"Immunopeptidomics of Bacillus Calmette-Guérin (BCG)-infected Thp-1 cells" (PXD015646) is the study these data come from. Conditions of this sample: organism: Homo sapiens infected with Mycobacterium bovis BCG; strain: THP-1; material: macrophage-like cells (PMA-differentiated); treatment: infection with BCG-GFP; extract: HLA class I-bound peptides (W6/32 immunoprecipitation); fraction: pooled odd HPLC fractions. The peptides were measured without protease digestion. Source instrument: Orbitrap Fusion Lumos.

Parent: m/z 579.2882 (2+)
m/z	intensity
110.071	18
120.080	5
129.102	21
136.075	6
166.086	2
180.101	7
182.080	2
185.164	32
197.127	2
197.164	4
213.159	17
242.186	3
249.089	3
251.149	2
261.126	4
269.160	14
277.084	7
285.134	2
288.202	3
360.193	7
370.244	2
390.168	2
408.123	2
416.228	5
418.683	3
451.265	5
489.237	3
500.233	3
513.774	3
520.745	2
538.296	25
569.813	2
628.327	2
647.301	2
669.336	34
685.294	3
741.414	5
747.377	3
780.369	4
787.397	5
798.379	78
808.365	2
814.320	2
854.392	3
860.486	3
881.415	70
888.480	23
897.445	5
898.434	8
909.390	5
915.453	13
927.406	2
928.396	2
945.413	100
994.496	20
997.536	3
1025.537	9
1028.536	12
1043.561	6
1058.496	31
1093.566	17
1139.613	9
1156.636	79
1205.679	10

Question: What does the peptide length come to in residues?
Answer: 9 residues long.

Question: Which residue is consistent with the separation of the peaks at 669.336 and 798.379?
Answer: The match is glutamate (E): gap 129.043, residue mass 129.043.

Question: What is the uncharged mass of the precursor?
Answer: Neutral mass = 2 × (m/z − 1.00728) = 1156.562 Da.

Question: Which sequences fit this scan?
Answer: VLM(ox)EMSYRL [99%]

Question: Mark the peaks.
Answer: 288.202: y2+ | 451.265: y3+ | 538.296: y4+ | 669.336: y5+ | 798.379: y6+ | 945.413: y7+ | 1058.496: y8+ | 213.159: b2+ | 360.193: b3+ | 489.237: b4+ | 780.369: y6-H2O+ | 881.415: y7-CH4SO+ | 927.406: y7-H2O+ | 994.496: y8-CH4SO+ | 520.745: y8-H2O++ | 185.164: a2+ | 249.089: M(ox)E-CO internal | 261.126: LM(ox) internal | 277.084: M(ox)E internal | 390.168: LM(ox)E internal | 408.123: M(ox)EM internal | 136.075: Imm-Y